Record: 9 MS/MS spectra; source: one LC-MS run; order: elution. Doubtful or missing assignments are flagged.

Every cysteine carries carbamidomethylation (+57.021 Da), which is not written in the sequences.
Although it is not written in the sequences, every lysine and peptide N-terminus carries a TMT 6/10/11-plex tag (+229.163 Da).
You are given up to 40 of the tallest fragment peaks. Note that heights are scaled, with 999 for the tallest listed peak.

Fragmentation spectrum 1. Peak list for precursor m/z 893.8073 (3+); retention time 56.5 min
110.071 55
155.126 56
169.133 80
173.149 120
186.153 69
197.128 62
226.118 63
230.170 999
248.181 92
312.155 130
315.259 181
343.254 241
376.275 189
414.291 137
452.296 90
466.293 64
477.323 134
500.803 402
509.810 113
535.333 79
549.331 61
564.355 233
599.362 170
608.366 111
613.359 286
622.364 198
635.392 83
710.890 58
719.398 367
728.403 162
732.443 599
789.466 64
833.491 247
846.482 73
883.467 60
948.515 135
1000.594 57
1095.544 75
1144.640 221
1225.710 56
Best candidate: IACKS(ph)PQPDPVDTPASTK
P(correct): 99%
Fragment ions:
110.071 55 n/a
155.126 56 n/a
169.133 80 PV-28 internal
173.149 120 n/a
186.153 69 n/a
197.128 62 PV internal
226.118 63 PQ internal
230.170 999 intact tag
248.181 92 n/a
312.155 130 DPV internal
315.259 181 a1
343.254 241 b1
376.275 189 y1
414.291 137 b2
452.296 90 n/a
466.293 64 b4^2
477.323 134 y2
500.803 402 b5-98^2
509.810 113 n/a
535.333 79 n/a
549.331 61 b6-98^2
564.355 233 y3
599.362 170 n/a
608.366 111 n/a
613.359 286 b7-98^2
622.364 198 n/a
635.392 83 y4
710.890 58 n/a
719.398 367 b9-98^2
728.403 162 n/a
732.443 599 y5
789.466 64 n/a
833.491 247 y6
846.482 73 n/a
883.467 60 n/a
948.515 135 y7
1000.594 57 b5-98
1095.544 75 n/a
1144.640 221 y9
1225.710 56 b7-98

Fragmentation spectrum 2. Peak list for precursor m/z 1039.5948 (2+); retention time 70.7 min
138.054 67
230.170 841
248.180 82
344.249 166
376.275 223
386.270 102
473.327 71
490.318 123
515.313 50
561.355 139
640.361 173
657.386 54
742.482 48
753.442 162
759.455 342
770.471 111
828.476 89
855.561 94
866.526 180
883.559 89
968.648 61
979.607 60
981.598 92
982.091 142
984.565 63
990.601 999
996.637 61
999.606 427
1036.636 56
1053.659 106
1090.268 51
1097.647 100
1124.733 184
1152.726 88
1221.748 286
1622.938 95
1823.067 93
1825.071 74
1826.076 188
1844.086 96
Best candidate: REAALILGVS(ph)PTANK
P(correct): 99%
Fragment ions:
138.054 67 n/a
230.170 841 intact tag
248.180 82 n/a
344.249 166 n/a
376.275 223 y1
386.270 102 b1
473.327 71 n/a
490.318 123 y2
515.313 50 b2
561.355 139 y3
640.361 173 b4-17
657.386 54 b4
742.482 48 n/a
753.442 162 b5-17
759.455 342 y5
770.471 111 b5
828.476 89 y6-98
855.561 94 a6
866.526 180 b6-17
883.559 89 b6
968.648 61 a7
979.607 60 b7-17
981.598 92 n/a
982.091 142 n/a
984.565 63 y8-98
990.601 999 p-98^2
996.637 61 b7
999.606 427 n/a
1036.636 56 b8-17
1053.659 106 b8
1090.268 51 n/a
1097.647 100 y9-98
1124.733 184 a9
1152.726 88 b9
1221.748 286 b10-98
1622.938 95 n/a
1823.067 93 n/a
1825.071 74 n/a
1826.076 188 n/a
1844.086 96 n/a

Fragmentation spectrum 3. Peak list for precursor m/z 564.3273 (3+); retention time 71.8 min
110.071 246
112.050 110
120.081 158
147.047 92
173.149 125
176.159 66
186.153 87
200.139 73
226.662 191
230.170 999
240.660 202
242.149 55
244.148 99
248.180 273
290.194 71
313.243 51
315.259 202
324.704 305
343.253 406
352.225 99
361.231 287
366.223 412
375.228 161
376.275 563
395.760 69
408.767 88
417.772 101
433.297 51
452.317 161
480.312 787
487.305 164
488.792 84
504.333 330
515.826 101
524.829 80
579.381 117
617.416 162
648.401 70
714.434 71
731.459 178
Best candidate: LHVS(ph)TINLQK
P(correct): 95%
Fragment ions:
110.071 246 H immonium
112.050 110 n/a
120.081 158 n/a
147.047 92 n/a
173.149 125 n/a
176.159 66 n/a
186.153 87 n/a
200.139 73 n/a
226.662 191 n/a
230.170 999 intact tag
240.660 202 b2^2
242.149 55 LQ internal
244.148 99 n/a
248.180 273 n/a
290.194 71 b3^2
313.243 51 n/a
315.259 202 a1
324.704 305 b4-98^2
343.253 406 b1
352.225 99 n/a
361.231 287 n/a
366.223 412 n/a
375.228 161 b5-98^2
376.275 563 y1
395.760 69 n/a
408.767 88 n/a
417.772 101 n/a
433.297 51 n/a
452.317 161 a2
480.312 787 b2
487.305 164 y2-17
488.792 84 b7-98^2
504.333 330 y2
515.826 101 n/a
524.829 80 n/a
579.381 117 b3
617.416 162 y3
648.401 70 b4-98
714.434 71 y4-17
731.459 178 y4

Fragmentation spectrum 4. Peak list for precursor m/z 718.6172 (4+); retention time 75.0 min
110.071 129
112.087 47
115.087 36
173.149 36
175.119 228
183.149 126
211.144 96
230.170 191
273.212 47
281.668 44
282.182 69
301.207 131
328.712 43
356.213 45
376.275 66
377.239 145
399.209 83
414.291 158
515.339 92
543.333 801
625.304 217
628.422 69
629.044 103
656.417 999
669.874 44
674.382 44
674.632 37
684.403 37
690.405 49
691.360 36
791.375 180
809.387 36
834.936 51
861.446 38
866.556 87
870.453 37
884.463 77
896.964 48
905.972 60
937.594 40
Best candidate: ALELPLAASSIPRPRT(ph)PS(ph)PESHR
P(correct): 45%
Lower-ranked matches: ALELPLAAS(ph)SIPRPRTPS(ph)PESHR - 10%; ALELPLAASS(ph)IPRPRTPS(ph)PESHR - 10%; ALELPLAAS(ph)SIPRPRT(ph)PSPESHR - 10%
Fragment ions, taking the likeliest candidate:
110.071 129 H immonium
112.087 47 R-17 immonium
115.087 36 n/a
173.149 36 n/a
175.119 228 y1
183.149 126 LP-28 internal
211.144 96 LP internal
230.170 191 intact tag
273.212 47 a1
281.668 44 n/a
282.182 69 PLA internal
301.207 131 b1
328.712 43 n/a
356.213 45 n/a
376.275 66 n/a
377.239 145 n/a
399.209 83 y3
414.291 158 b2
515.339 92 a3
543.333 801 b3
625.304 217 y5
628.422 69 a4
629.044 103 n/a
656.417 999 b4
669.874 44 n/a
674.382 44 n/a
674.632 37 n/a
684.403 37 n/a
690.405 49 n/a
691.360 36 n/a
791.375 180 y7-98
809.387 36 n/a
834.936 51 n/a
861.446 38 n/a
866.556 87 b6
870.453 37 n/a
884.463 77 n/a
896.964 48 n/a
905.972 60 n/a
937.594 40 b7

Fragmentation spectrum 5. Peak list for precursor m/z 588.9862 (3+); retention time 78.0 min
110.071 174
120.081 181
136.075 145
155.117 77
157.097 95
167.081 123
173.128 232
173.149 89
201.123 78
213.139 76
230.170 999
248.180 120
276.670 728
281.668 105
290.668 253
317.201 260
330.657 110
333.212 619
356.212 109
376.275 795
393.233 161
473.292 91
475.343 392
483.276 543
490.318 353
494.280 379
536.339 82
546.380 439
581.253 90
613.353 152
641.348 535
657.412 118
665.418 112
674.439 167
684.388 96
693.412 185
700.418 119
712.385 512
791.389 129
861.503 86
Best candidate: YTFAPSVS(ph)LNK
P(correct): 65%
Lower-ranked matches: YTFAPS(ph)VSLNK - 25%
Fragment ions, taking the likeliest candidate:
110.071 174 n/a
120.081 181 F immonium
136.075 145 Y immonium
155.117 77 n/a
157.097 95 n/a
167.081 123 n/a
173.128 232 n/a
173.149 89 n/a
201.123 78 n/a
213.139 76 n/a
230.170 999 intact tag
248.180 120 n/a
276.670 728 n/a
281.668 105 n/a
290.668 253 n/a
317.201 260 n/a
330.657 110 n/a
333.212 619 n/a
356.212 109 n/a
376.275 795 y1
393.233 161 b1
473.292 91 y2-17
475.343 392 n/a
483.276 543 n/a
490.318 353 y2
494.280 379 b2
536.339 82 n/a
546.380 439 n/a
581.253 90 n/a
613.353 152 a3
641.348 535 b3
657.412 118 n/a
665.418 112 n/a
674.439 167 n/a
684.388 96 a4
693.412 185 n/a
700.418 119 n/a
712.385 512 b4
791.389 129 n/a
861.503 86 n/a

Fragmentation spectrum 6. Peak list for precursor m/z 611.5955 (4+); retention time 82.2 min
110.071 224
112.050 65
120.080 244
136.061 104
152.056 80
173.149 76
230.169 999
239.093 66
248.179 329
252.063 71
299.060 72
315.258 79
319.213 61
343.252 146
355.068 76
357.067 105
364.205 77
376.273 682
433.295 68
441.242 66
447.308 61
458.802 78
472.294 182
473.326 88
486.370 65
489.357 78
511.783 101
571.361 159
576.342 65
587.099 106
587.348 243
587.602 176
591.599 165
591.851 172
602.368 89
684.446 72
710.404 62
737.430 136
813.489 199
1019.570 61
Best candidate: IEVIEIMTDRGS(ph)GKK
P(correct): 75%
Lower-ranked matches: IEVIEIMT(ph)DRGSGKK - 25%
Fragment ions, taking the likeliest candidate:
110.071 224 n/a
112.050 65 n/a
120.080 244 n/a
136.061 104 n/a
152.056 80 n/a
173.149 76 n/a
230.169 999 intact tag
239.093 66 n/a
248.179 329 n/a
252.063 71 n/a
299.060 72 n/a
315.258 79 a1
319.213 61 n/a
343.252 146 b1
355.068 76 n/a
357.067 105 n/a
364.205 77 n/a
376.273 682 y1
433.295 68 n/a
441.242 66 n/a
447.308 61 n/a
458.802 78 y5-98^2
472.294 182 b2
473.326 88 n/a
486.370 65 n/a
489.357 78 n/a
511.783 101 n/a
571.361 159 b3
576.342 65 n/a
587.099 106 p-98^4
587.348 243 p-98^4 13C
587.602 176 p-98^4 13C2
591.599 165 n/a
591.851 172 n/a
602.368 89 n/a
684.446 72 b4
710.404 62 y9-98^2
737.430 136 n/a
813.489 199 b5
1019.570 61 n/a

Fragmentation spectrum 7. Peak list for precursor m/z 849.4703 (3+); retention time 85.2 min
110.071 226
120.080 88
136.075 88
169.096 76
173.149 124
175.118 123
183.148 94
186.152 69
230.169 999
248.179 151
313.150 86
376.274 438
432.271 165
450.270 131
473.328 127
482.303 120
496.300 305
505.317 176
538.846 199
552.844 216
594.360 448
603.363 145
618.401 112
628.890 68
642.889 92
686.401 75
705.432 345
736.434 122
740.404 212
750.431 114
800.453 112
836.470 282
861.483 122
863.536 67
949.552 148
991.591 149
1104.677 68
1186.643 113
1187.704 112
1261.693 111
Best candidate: FKEQLT(ph)PSQIMSLEK
P(correct): 99%
Fragment ions:
110.071 226 n/a
120.080 88 F immonium
136.075 88 n/a
169.096 76 n/a
173.149 124 n/a
175.118 123 n/a
183.148 94 n/a
186.152 69 n/a
230.169 999 intact tag
248.179 151 n/a
313.150 86 PSQ internal
376.274 438 y1
432.271 165 b3^2
450.270 131 n/a
473.328 127 n/a
482.303 120 n/a
496.300 305 b4^2
505.317 176 y2
538.846 199 n/a
552.844 216 b5^2
594.360 448 b6-98^2
603.363 145 n/a
618.401 112 y3
628.890 68 n/a
642.889 92 b7-98^2
686.401 75 b8-98^2
705.432 345 y4
736.434 122 n/a
740.404 212 n/a
750.431 114 b9-98^2
800.453 112 n/a
836.470 282 y5
861.483 122 n/a
863.536 67 b3
949.552 148 y6
991.591 149 b4
1104.677 68 b5
1186.643 113 n/a
1187.704 112 b6-98
1261.693 111 y9

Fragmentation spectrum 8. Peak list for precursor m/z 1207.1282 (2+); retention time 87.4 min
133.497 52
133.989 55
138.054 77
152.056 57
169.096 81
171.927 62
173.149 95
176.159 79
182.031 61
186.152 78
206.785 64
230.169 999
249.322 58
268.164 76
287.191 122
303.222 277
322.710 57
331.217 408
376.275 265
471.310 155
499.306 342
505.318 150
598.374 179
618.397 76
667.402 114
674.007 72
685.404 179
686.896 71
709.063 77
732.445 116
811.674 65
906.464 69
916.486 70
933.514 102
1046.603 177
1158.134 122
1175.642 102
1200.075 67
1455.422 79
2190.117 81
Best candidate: TPAVSIS(ph)CLELSNNLEK
P(correct): 95%
Fragment ions:
133.497 52 n/a
133.989 55 n/a
138.054 77 n/a
152.056 57 n/a
169.096 81 PA internal
171.927 62 n/a
173.149 95 n/a
176.159 79 n/a
182.031 61 n/a
186.152 78 n/a
206.785 64 n/a
230.169 999 intact tag
249.322 58 n/a
268.164 76 PAV internal
287.191 122 n/a
303.222 277 a1
322.710 57 n/a
331.217 408 b1
376.275 265 y1
471.310 155 a3
499.306 342 b3
505.318 150 y2
598.374 179 b4
618.397 76 y3
667.402 114 b5-18
674.007 72 n/a
685.404 179 b5
686.896 71 n/a
709.063 77 n/a
732.445 116 y4
811.674 65 n/a
906.464 69 n/a
916.486 70 y6-17
933.514 102 y6
1046.603 177 y7
1158.134 122 p-98^2
1175.642 102 y8
1200.075 67 n/a
1455.422 79 n/a
2190.117 81 n/a

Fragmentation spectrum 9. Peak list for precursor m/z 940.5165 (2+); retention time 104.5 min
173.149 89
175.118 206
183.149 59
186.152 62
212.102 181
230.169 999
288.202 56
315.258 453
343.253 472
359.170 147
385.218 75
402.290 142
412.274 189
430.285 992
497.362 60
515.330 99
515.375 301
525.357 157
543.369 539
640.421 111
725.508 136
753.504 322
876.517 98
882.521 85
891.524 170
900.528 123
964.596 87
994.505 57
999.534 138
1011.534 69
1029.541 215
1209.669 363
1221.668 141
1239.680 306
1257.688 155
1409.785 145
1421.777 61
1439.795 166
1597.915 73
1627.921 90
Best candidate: ISLPLPNFSS(ph)LNLR
P(correct): 55%
Lower-ranked matches: ISLPLPNFS(ph)SLNLR - 45%
Fragment ions, taking the likeliest candidate:
173.149 89 n/a
175.118 206 y1
183.149 59 n/a
186.152 62 n/a
212.102 181 PN internal
230.169 999 intact tag
288.202 56 y2
315.258 453 a1
343.253 472 b1
359.170 147 PNF internal
385.218 75 y3-17
402.290 142 a2
412.274 189 b2-18
430.285 992 b2
497.362 60 n/a
515.330 99 y4
515.375 301 a3
525.357 157 b3-18
543.369 539 b3
640.421 111 b4
725.508 136 a5
753.504 322 b5
876.517 98 n/a
882.521 85 n/a
891.524 170 p-98^2
900.528 123 n/a
964.596 87 b7
994.505 57 n/a
999.534 138 n/a
1011.534 69 n/a
1029.541 215 y9-98
1209.669 363 n/a
1221.668 141 n/a
1239.680 306 y11-98
1257.688 155 n/a
1409.785 145 n/a
1421.777 61 n/a
1439.795 166 y13-98
1597.915 73 n/a
1627.921 90 n/a

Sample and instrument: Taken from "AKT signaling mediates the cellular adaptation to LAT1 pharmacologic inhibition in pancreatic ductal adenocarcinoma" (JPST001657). Taxonomy: Homo sapiens. The study asks how pancreatic cancer cells adapt to pharmacologic inhibition of the amino acid transporter LAT1. MIA PaCa-2 cells were treated with the LAT1 inhibitor JPH203, and a second experiment combined it with the AKT inhibitor MK-2206. Each experiment is one TMT-multiplexed set: the phosphoproteomics set was enriched by IMAC and run as several fractions, and the combination set was run as two runs. Proteins were proteolysed with trypsin. Which instrument? Q Exactive.